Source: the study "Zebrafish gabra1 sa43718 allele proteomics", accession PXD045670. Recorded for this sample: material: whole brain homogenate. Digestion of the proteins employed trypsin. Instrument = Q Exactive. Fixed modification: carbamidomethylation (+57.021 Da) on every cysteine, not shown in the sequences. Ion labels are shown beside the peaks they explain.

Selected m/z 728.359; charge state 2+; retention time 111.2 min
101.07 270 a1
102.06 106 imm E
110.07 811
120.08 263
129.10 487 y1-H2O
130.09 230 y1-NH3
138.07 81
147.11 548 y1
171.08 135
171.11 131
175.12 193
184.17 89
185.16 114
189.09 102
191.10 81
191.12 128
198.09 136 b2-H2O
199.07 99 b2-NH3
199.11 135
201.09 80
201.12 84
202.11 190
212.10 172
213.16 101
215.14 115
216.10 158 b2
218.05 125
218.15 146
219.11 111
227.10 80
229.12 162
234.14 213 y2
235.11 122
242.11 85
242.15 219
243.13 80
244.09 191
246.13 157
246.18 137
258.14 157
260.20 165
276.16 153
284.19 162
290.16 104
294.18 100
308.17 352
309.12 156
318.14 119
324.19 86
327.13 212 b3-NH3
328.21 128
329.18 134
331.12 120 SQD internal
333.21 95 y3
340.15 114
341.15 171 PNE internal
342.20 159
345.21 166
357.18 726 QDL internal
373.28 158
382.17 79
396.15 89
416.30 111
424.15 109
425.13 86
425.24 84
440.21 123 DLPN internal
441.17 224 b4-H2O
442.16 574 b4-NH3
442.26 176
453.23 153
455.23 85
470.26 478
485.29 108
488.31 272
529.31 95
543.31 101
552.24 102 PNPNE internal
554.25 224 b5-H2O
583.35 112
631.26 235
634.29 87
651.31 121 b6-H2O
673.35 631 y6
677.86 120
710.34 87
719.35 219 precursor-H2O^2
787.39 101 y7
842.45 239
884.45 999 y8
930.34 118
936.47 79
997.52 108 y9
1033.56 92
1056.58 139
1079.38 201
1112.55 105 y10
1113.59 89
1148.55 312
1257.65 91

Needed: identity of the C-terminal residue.
K (lysine).

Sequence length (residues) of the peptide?
Number of residues: 13.

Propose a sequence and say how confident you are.
- QSQDLPNPNEVSK - 0.99

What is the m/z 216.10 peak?
m/z 216.10: b2, the first 2 residues (QS), charge 1+.

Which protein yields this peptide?
Zgc:165423 (zgc:165423, F1Q9Z9), residues 96 to 108.